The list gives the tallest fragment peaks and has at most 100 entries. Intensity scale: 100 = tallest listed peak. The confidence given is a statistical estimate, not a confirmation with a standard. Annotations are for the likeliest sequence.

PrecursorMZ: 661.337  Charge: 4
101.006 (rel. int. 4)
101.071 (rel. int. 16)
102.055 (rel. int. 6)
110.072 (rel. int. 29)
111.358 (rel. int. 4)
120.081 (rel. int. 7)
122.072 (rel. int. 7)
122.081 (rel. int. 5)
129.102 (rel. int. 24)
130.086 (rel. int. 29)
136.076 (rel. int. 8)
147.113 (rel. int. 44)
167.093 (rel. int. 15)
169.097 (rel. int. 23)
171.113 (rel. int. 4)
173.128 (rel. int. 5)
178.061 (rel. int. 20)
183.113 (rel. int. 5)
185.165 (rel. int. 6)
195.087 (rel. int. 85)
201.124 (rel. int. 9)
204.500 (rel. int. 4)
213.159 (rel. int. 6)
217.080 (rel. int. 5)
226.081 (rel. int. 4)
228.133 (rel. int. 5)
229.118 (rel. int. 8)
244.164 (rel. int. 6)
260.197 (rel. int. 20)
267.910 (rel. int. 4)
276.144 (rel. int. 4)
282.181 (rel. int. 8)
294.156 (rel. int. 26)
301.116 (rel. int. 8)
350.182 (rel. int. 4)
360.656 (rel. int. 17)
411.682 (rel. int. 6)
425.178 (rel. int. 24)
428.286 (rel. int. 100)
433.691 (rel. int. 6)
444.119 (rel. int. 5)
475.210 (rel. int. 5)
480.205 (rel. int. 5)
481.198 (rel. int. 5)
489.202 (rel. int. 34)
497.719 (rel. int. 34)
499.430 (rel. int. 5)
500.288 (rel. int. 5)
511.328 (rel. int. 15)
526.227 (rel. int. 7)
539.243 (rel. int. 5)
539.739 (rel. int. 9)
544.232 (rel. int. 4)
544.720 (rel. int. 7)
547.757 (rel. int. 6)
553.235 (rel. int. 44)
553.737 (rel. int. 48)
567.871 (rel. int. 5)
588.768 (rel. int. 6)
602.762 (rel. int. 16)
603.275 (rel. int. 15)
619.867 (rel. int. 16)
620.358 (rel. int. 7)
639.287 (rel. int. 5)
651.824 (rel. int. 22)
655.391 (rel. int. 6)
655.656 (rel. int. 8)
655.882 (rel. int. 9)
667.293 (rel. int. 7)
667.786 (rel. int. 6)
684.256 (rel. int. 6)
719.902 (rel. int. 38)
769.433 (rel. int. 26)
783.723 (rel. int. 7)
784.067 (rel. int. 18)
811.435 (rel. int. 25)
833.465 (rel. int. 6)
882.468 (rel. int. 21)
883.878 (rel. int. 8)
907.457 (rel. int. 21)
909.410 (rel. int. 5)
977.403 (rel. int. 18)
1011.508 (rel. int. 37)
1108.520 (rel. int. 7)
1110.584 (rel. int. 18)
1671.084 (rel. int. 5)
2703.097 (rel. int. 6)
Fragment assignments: imm. Q 101.071; imm. E 102.055; imm. H 110.072; y1-H2O 129.102; y1-NH3 130.086; y1 147.113; a2 167.093; int PA 169.097; int AV 171.113; b2 195.087; int VE-CO 201.124; int QV 228.133; int VE 229.118; y2 260.197; b3-H2O 276.144; int PAI 282.181; b3 294.156; b7(2+) 360.656; b8(2+) 425.178; y4 428.286; b9-H2O(2+) 480.205; b9(2+) 489.202; b10-H2O(2+) 544.232; b10-NH3(2+) 544.720; b10(2+) 553.235; b10(2+) iso1 553.737; b11(2+) 602.762; y12(2+) 619.867; y13(2+) 655.391; b12(2+) 667.293; y14(2+) 719.902; y15(2+) 769.433; y22(3+) 783.723; y16(2+) 833.465; b9 977.403
Ranking:
* GHVSSHDEQQVEAGAVQLRADPAIK: 99%
Modifications: none
Chemical formula: C111H180N36O39
Calculated mass: 2641.3208 Da
Backbone bonds with an ion: 12 of 24
Organism: Homo sapiens
Order taken from the database: G1-H2, S4-D7, G14-D21, P22-A23

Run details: The sample was prepared from Homo sapiens. Sample conditions: method: Q Exactive, LC-MS/MS. enzyme=trypsin. Fragmented by HCD.